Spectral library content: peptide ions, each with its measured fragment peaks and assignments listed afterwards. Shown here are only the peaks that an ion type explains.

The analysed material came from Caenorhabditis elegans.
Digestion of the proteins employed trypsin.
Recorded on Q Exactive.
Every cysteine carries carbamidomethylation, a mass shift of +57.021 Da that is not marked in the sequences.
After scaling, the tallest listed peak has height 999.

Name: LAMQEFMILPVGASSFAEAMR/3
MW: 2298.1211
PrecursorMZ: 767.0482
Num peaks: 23
169.13 403 internal PV-CO
175.12 73 y1
197.13 95 internal PV
254.15 315 internal PVG
260.11 92 internal MQ
325.19 118 internal PVGA
377.19 101 y3
506.24 105 y4
577.27 319 y5
602.79 60 y12-H2O++
611.80 495 y12++
724.34 334 y6
811.37 272 y7
851.39 471 b7
898.40 516 y8
947.45 75 b8-NH3
964.46 396 b8
969.44 124 y9
1008.45 84 y10-H2O
1026.47 999 y10
1077.54 123 b9
1125.54 306 y11
1222.59 804 y12
Estimated probability: 0.99

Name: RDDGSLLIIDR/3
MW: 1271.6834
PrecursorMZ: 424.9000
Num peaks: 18
88.04 178 D immonium
175.12 914 y1
199.18 324 internal LL-CO
227.18 187 internal LL
258.66 58 y4++
273.12 159 y2-NH3
290.15 271 y2
387.16 59 b3
403.23 897 y3
444.18 59 b4
513.20 280 b5-H2O
516.31 999 y4
531.22 581 b5
616.30 516 a6
629.40 383 y5
644.30 801 b6
729.38 168 a7
757.38 351 b7
Estimated probability: 0.99

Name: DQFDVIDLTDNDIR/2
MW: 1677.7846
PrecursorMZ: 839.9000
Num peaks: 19
120.08 401 F immonium
175.12 320 y1
244.09 922 b2
263.10 123 internal FD
288.20 485 y2
391.16 80 b3
489.16 138 b4-NH3
506.19 367 b4
517.27 213 y4
577.26 65 a5
605.26 177 b5
632.30 157 y5
733.35 381 y6
846.43 474 y7
961.46 968 y8
1074.54 999 y9
1173.61 209 y10
1288.64 231 y11
1435.71 166 y12
Estimated probability: 0.99

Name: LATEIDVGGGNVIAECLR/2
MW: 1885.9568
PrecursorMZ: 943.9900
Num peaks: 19
185.13 64 b2
231.10 122 internal TE
286.18 40 b3
302.14 38 internal ATE
397.21 188 b4-H2O
415.22 190 b4
448.23 57 y3
459.21 28 internal TEID
625.32 37 b6-H2O
648.31 233 y5
724.40 30 b7-H2O
761.40 182 y6
860.48 38 y7
1031.52 49 y9
1088.54 213 y10
1145.57 999 y11
1244.63 214 y12
1359.67 498 y13
1472.74 129 y14
Estimated probability: 0.99